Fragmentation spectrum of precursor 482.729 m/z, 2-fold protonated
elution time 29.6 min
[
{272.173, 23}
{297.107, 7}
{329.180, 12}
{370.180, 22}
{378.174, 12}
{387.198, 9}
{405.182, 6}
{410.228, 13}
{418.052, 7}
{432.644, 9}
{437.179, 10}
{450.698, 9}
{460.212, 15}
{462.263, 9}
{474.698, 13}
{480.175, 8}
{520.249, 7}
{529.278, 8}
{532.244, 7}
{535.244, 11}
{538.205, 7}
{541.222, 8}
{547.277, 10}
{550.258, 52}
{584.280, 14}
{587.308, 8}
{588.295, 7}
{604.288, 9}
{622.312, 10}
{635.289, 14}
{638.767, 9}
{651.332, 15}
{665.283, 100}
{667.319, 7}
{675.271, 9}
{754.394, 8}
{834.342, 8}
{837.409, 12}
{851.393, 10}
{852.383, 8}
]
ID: LWDYPDR 0.95
Modified residues: none; Molecular formula: C45H61N11O13; Explained intensity: 37%; Backbone bonds with an ion: 3 of 6; Species: Caulobacter vibrioides
Peaks accounted for: 387.198 = y3 | 550.258 = y4 | 665.283 = y5 | 532.244 = y4-H2O | 834.342 = y6-NH3 | 272.173 = a2

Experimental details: Taxon: Caulobacter vibrioides NA1000. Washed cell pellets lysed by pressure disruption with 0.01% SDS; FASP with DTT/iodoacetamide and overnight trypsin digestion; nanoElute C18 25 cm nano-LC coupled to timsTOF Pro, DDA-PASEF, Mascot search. Sample conditions: strain: NA1000; material: whole cells. Proteins were subjected to digestion with trypsin. The peptides were measured on timsTOF Pro.